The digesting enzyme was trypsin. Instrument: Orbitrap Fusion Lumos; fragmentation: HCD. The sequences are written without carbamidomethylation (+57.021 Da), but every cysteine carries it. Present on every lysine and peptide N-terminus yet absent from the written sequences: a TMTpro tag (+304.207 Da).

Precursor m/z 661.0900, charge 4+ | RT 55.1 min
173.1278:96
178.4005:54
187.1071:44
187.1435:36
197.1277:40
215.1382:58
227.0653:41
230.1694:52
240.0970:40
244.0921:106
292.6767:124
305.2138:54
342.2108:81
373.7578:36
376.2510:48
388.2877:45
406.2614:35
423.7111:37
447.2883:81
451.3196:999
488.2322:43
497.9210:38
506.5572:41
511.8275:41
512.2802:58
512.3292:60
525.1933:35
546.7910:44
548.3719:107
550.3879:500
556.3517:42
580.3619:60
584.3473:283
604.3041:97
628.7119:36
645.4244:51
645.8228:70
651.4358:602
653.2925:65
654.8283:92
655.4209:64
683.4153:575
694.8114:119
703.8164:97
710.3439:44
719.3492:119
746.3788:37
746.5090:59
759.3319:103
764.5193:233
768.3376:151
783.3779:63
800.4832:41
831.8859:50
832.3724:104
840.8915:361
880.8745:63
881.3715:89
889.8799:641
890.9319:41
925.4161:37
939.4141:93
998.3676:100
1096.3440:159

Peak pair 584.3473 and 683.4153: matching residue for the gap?
Difference 99.0680, in line with valine (V) (residue mass 99.0684).

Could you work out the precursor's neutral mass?
Applying (m/z − 1.00728) × 4 yields 2640.331 Da.

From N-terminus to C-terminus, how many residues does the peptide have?
Peptide length = 18 residues.

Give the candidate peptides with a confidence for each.
AAHVPENS(+79.97)DTEQDVLTVK
Match probability: 0.99

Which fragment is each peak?
y1 = 451.3196, b13++ = 889.8799, y3 = 651.4358, b4 = 683.4153, y2 = 550.3879, b13-H3PO4++ = 840.8915, b3 = 584.3473, y4 = 764.5193, b11++ = 768.3376, b3++ = 292.6767, b11-H3PO4++ = 719.3492, b10-H2O++ = 694.8114, internal EN = 244.0921, b12++ = 832.3724, b11-H2O++ = 759.3319, b9-H3PO4++ = 604.3041, b10++ = 703.8164, b14++ = 939.4141, b10-H3PO4++ = 654.8283, b13-NH3++ = 881.3715, b2 = 447.2883, b4++ = 342.2108, b9++ = 653.2925, a4 = 655.4209, b12-H3PO4++ = 783.3779, b13-H2O++ = 880.8745, y4-H2O = 746.5090, internal LT = 215.1382, b7++ = 512.2802, tag ion = 305.2138, b1 = 376.2510, b8-H3PO4++ = 546.7910, a3 = 556.3517, internal VP = 197.1277, internal LT-CO = 187.1435, y4-H2O++ = 373.7578

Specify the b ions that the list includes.
b1, b2, b3, b4, b7, b9, b10, b11, b12, b13 and b14.

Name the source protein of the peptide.
Zinc finger protein 106 (ZNF106, Q9H2Y7), residues 1363 to 1380.

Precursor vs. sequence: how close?
Using the theoretical m/z of 661.0896, one obtains an error of +0.6 ppm.